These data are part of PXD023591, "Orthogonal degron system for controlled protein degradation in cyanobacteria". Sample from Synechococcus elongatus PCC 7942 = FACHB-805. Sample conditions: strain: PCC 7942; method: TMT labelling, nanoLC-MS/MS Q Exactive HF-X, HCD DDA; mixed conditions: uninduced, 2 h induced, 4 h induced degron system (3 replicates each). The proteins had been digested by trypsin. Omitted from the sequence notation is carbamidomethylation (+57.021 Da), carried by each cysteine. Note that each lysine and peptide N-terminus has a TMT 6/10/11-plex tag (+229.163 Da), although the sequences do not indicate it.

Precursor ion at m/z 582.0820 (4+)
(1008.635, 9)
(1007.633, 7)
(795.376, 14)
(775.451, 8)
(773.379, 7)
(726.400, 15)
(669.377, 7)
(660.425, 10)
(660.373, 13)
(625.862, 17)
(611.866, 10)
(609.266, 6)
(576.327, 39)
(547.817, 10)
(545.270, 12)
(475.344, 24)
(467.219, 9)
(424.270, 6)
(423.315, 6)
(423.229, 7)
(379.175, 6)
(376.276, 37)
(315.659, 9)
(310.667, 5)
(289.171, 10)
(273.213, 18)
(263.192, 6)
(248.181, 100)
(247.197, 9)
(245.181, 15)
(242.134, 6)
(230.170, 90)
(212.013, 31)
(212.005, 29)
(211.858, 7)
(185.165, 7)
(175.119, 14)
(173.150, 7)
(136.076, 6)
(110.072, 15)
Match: SKFSGEGVSNVDGQVK, 99%
PTMs: only the fixed ones | Chemical formula: C93[13C]12H172N23[15N]3O32 | Monoisotopic mass: 2324.2945 Da | Mass error: +1.9 ppm | Share of listed intensity explained: 40% | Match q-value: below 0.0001 | Source protein: DUF1517 domain-containing protein (Synpcc7942_1059, Q31PD0) | Residues: 206-221 | Order not fixed by the main ion series: S1-E6, G13-Q14
What each peak is:
376.28: y1
475.34: y2
660.43: y4
775.45: y5
547.82: b6^2+
576.33: b7^2+
625.86: b8^2+
669.38: b9^2+
726.40: b10^2+
660.37: b9-H2O^2+
230.17: intact tag